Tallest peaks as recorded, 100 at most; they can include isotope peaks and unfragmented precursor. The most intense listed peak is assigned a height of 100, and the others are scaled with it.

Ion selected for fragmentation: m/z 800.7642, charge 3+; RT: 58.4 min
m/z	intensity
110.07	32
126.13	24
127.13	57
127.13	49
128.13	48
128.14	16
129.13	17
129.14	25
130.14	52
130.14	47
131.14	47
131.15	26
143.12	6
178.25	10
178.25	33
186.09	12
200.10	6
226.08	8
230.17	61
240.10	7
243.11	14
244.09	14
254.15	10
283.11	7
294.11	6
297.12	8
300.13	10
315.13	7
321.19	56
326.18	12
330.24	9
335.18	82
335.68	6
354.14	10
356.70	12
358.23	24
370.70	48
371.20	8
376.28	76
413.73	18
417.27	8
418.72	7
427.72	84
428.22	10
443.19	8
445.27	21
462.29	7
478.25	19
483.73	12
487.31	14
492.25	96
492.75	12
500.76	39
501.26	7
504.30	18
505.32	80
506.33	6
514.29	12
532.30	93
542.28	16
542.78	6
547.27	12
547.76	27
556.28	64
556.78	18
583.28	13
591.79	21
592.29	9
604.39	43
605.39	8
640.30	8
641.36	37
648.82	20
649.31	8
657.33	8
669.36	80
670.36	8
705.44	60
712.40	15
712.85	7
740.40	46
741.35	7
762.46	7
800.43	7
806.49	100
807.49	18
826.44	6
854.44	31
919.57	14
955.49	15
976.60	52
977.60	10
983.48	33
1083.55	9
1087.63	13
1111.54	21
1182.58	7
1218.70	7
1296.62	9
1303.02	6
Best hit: [TMT6plex]-QSSHANEQANQGITTVEK[TMT6plex] (very strong)
Modified residues: a TMT 6/10/11-plex tag on the N-terminus and a TMT 6/10/11-plex tag on K18
Theoretical neutral mass: 2399.2447 Da
Error: +10.9 ppm
Intensity explained: 88%
Bond coverage: 17 of 17
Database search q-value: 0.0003
Taxon: Desulfitobacterium hafniense
Order not shown by the fragments: none
Peaks accounted for:
  110.07 Imm-H
  126.13 reporter ion
  127.13 reporter ion
  127.13 reporter ion
  128.13 reporter ion
  128.14 reporter ion
  129.13 reporter ion
  129.14 reporter ion
  130.14 reporter ion
  130.14 reporter ion
  131.14 reporter ion
  131.15 reporter ion
  186.09 internal AN
  200.10 internal QA
  226.08 internal NE-H2O
  230.17 intact tag
  243.11 internal NQ
  244.09 internal NE
  297.12 internal ANE-H2O
  300.13 internal NQG
  315.13 internal ANE
  326.18 b4-H2O 2+
  330.24 a1
  335.18 b4 2+
  335.68 b4 2+ iso1
  358.23 b1
  370.70 b5 2+
  371.20 b5 2+ iso1
  376.28 y1
  417.27 a2
  418.72 b6-H2O 2+
  427.72 b6 2+
  428.22 b6 2+ iso1
  443.19 internal ANEQ
  445.27 b2
  483.73 b7-NH3 2+
  487.31 y2-H2O
  492.25 b7 2+
  492.75 b7 2+ iso1
  504.30 a3
  505.32 y2
  506.33 y2 iso1
  514.29 b3-H2O
  532.30 b3
  547.27 b8-H2O 2+
  547.76 b8-NH3 2+
  556.28 b8 2+
  556.78 b8 2+ iso1
  583.28 b9-NH3 2+
  591.79 b9 2+
  592.29 b9 2+ iso1
  604.39 y3
  605.39 y3 iso1
  640.30 b10-NH3 2+
  641.36 a4
  648.82 b10 2+
  649.31 b10 2+ iso1
  669.36 b4
  670.36 b4 iso1
  705.44 y4
  712.40 a5
  712.85 b11 2+
  740.40 b5
  741.35 b12 2+
  806.49 y5
  807.49 y5 iso1
  826.44 a6
  854.44 b6
  919.57 y6
  955.49 a7
  976.60 y7
  977.60 y7 iso1
  983.48 b7
  1083.55 a8
  1087.63 y8-NH3
  1111.54 b8
  1182.58 b9
  1218.70 y9
  1296.62 b10

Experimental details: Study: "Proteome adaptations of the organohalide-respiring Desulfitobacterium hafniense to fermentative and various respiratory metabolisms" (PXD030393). The sample was obtained from Desulfitobacterium hafniense DCB-2. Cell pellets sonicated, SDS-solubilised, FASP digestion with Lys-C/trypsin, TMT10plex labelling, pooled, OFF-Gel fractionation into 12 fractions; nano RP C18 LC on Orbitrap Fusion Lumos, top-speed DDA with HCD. Conditions of this sample: strain: DCB-2; material: cells; extract: OFF-Gel peptide fraction; fraction: 05. Protease used: trypsin. Peptides were fragmented with HCD and the spectra were recorded on Orbitrap Fusion Lumos.